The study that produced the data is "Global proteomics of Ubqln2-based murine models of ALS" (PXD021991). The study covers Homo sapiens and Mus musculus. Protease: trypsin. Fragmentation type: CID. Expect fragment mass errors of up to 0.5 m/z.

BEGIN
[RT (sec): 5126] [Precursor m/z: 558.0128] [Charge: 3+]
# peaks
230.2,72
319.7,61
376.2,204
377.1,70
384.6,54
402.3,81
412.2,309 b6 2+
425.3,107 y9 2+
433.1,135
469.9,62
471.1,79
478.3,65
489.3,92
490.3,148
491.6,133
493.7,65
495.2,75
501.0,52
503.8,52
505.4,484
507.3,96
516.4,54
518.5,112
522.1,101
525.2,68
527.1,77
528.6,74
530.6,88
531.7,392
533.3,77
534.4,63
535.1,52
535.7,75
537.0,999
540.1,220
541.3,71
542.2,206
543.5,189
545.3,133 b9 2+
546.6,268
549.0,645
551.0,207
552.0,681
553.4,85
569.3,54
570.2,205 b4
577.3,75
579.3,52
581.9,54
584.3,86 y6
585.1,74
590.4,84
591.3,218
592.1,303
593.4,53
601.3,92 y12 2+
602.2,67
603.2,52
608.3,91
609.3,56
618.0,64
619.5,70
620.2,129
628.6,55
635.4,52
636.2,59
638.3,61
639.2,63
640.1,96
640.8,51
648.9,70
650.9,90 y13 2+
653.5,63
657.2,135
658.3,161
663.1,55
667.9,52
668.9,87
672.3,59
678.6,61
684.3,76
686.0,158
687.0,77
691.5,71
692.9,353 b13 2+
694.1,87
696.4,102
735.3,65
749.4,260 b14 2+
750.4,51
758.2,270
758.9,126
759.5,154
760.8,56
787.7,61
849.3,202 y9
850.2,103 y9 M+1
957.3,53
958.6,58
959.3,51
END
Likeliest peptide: (tmt)-AAVVPRPPAPAGALR (secure, 99%)
Mods: a TMT 6/10/11-plex tag on the N-terminus | Calculated mass: 1671.0147 Da | Explained intensity: 15% | Bonds covered: 7 of 14 | Protein: Potassium voltage-gated channel, shaker-related subfamily, beta member 3 (Kcnab3, Q8VD73) | Species: Mus musculus | Neutral mass: 1671.017 Da | Residues the ladder does not order: A1-A2, P5-R6, P7-A9, P10-A13